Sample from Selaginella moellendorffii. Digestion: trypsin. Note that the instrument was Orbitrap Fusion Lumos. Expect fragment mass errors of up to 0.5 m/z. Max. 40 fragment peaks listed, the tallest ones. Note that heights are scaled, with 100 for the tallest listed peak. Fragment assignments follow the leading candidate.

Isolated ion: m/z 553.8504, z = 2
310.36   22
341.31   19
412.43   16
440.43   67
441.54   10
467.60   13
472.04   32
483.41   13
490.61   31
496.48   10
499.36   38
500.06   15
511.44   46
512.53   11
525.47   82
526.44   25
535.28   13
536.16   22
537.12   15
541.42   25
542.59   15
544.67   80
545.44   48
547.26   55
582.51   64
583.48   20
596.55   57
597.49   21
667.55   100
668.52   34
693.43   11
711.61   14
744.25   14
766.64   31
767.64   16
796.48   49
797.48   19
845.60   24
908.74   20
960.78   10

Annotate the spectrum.
525.47 (y5), 596.55 (y6), 667.55 (y7), 766.64 (y8), 908.74 (y10), 341.31 (b4), 440.43 (b5), 511.44 (b6), 582.51 (b7), 960.78 (b11), 412.43 (a5), 483.41 (a6), 544.67 (precursor-H2O^2), 441.54 (b5 13C), 512.53 (b6 13C), 526.44 (y5 13C), 583.48 (b7 13C), 597.49 (y6 13C), 668.52 (y7 13C), 767.64 (y8 13C)

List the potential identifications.
VVAAVAAPPALK 99%

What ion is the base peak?
For m/z 667.55, the assignment is y7: the last 7 residues (AAPPALK), charge 1+.

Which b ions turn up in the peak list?
b4, b5, b6, b7 and b11.

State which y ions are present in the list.
y5, y6, y7, y8 and y10.

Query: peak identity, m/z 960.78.
Ion: b11. m/z: 960.78. Corresponds to the first 11 residues (VVAAVAAPPAL), charge 1+.